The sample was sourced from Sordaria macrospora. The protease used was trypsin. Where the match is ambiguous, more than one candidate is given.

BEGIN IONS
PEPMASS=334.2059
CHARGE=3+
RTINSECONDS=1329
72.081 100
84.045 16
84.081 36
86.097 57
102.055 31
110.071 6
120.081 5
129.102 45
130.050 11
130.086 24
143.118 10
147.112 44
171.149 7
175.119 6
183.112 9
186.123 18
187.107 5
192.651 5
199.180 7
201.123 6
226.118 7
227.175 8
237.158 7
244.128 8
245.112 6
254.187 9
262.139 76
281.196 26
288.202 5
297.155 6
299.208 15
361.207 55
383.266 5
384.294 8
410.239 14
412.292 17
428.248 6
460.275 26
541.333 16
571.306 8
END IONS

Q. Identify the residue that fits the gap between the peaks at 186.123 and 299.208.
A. Peak-to-peak difference 113.085; matches leucine or isoleucine (L/I), residue mass 113.084.

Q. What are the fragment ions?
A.
V immonium: 72.081
y2: 262.139
L/I immonium: 86.097
y3: 361.207
y1-H2O: 129.102
y1: 147.112
K-NH3 immonium: 84.081
E immonium: 102.055
b3-H2O: 281.196
y4: 460.275
y1-NH3: 130.086
b2: 186.123
b4: 412.292
E-H2O immonium: 84.045
b5: 541.333
b3: 299.208
y5-H2O: 571.306
internal-LL: 227.175
y2-H2O: 244.128
a4: 384.294
internal-LL-CO: 199.180
y2-NH3: 245.112

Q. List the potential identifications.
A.
- GKLLEVVDK, very high

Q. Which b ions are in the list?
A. b2, b3, b4 and b5.

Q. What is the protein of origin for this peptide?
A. Peroxisomal hydratase-dehydrogenase-epimerase (SMACR_09269, A0A8S8ZHD1), residues 715 to 723.

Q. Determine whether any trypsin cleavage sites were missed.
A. The peptide has 1, after K2.